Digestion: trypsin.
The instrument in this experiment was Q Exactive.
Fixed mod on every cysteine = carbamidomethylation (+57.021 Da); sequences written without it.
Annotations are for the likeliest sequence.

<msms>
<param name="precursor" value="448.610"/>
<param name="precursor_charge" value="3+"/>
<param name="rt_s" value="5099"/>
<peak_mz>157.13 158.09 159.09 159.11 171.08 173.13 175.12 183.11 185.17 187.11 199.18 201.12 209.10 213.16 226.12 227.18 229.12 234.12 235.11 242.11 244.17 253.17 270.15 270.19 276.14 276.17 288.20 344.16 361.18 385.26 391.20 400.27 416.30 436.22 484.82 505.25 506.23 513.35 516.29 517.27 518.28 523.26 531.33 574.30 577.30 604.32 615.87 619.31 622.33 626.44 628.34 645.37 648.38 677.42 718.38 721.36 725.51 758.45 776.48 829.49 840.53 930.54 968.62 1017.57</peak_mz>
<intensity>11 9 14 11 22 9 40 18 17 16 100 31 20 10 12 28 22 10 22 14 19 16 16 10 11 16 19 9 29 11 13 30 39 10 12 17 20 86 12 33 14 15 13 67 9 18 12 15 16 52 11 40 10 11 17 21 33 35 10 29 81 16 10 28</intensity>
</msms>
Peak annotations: 513.35 y4, 840.53 y7, 626.44 y5, 725.51 y6, 201.12 a2, 400.27 y3, 229.12 b2, 506.23 int. DFKD, 244.17 y2, 718.38 b6, 619.31 b5, 391.20 int. DFK, 615.87 y10++, 484.82 y8++, 968.62 y8
Ranked matches:
- LDFKDVLIRPK | 99%
Chemical formula: C63H106N16O16
Theoretical neutral mass: 1342.7973 Da
Cleavages seen: 9 of 10
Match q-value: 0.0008
Order not shown by the fragments: P10-K11